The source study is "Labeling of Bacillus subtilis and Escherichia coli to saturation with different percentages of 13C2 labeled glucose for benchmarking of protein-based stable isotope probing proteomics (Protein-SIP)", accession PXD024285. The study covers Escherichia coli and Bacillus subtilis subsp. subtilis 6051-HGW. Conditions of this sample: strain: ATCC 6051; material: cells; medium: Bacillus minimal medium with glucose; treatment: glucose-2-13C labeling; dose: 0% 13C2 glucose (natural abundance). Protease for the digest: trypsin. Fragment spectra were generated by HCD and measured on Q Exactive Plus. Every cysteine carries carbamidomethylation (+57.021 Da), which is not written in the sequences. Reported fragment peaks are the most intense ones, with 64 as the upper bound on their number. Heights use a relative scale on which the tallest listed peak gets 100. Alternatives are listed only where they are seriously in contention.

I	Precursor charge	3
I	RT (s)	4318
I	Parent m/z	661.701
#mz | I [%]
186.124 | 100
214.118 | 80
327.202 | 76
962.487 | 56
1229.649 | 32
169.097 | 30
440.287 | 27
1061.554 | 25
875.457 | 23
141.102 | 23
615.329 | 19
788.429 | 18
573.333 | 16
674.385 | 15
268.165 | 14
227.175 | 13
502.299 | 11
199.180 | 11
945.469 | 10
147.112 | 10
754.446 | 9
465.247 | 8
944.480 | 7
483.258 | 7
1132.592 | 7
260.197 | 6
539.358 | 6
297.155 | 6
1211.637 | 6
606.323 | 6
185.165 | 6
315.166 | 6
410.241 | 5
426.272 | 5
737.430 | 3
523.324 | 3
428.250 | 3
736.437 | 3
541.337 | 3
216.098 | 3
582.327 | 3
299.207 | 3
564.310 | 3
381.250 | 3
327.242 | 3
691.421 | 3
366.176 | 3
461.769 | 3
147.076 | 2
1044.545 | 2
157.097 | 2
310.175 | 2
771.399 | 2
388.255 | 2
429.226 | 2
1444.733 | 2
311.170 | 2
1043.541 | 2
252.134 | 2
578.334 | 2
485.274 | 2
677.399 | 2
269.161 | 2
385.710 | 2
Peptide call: NVIIVGGTPAVSSNTANQIK - firm
Mods: none | Molecular formula: C85H147N25O29 | Bonds covered: 16 of 19 | From protein: N-acetylmuramoyl-L-alanine amidase LytC (lytC, Q02114) | Position in protein: 102-121 | Organism: Bacillus subtilis
Fragment assignments: [(186.124, "a2"), (214.118, "b2"), (327.202, "b3"), (962.487, "y9"), (1229.649, "y12"), (169.097, "int PA"), (440.287, "b4"), (1061.554, "y10"), (875.457, "y8"), (141.102, "int PA-28"), (615.329, "y12^2"), (788.429, "y7"), (573.333, "y5"), (674.385, "y6"), (268.165, "int PAV"), (227.175, "int II"), (502.299, "y4"), (199.180, "int II-28"), (945.469, "y9-17"), (147.112, "y1"), (754.446, "b8"), (944.480, "y9-18"), (1132.592, "y11"), (260.197, "y2"), (539.358, "b5"), (1211.637, "y12-18"), (606.323, "y12-18^2"), (315.166, "int VGGT"), (736.437, "b8-18"), (216.098, "int NT"), (299.207, "a3"), (1044.545, "y10-18 iso1"), (157.097, "int VG"), (310.175, "b3-17"), (771.399, "y7-17"), (388.255, "y3"), (429.226, "y8-18^2"), (1444.733, "y15"), (1043.541, "y10-18"), (485.274, "y4-17"), (385.710, "y7-18^2")]